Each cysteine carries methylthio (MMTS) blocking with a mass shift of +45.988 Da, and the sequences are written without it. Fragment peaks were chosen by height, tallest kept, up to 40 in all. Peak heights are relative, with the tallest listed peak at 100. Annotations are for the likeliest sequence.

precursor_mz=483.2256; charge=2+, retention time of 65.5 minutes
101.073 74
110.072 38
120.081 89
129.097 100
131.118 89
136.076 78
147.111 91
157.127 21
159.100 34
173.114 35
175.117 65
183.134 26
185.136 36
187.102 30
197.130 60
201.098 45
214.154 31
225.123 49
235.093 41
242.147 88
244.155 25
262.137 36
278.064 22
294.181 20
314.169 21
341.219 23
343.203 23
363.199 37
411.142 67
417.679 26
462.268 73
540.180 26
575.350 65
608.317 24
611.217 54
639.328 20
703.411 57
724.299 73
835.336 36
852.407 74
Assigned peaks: 147.111 (y1+), 262.137 (y2+), 411.142 (y3+), 540.180 (y4+), 611.217 (y5+), 724.299 (y6+), 242.147 (b2+), 835.336 (y7-NH3+), 417.679 (y7-H2O++), 225.123 (b2-NH3+), 214.154 (a2+), 314.169 (internal-LAE)
Shortlist:
1. LQLAECDK: 99%
Precursor error: +0.9 ppm
Intensity explained: 31%
Bonds covered: 6 of 7
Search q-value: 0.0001
Protein's organism: Gallus gallus
Neutral mass: 964.437 Da
Order not shown by the fragments: L1-Q2
Another precursor seems to contribute: ICQIVSTR/2 at m/z 483.25, with 175.117 (y1+), 363.199 (y3+), 462.268 (y4+), 575.350 (y5+), 703.411 (y6+), 852.407 (y7+)

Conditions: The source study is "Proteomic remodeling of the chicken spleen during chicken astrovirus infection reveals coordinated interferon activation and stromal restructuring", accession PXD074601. The biological source of the sample is Gallus gallus. Enzyme used for proteolysis: trypsin. The measurements were made on Q Exactive.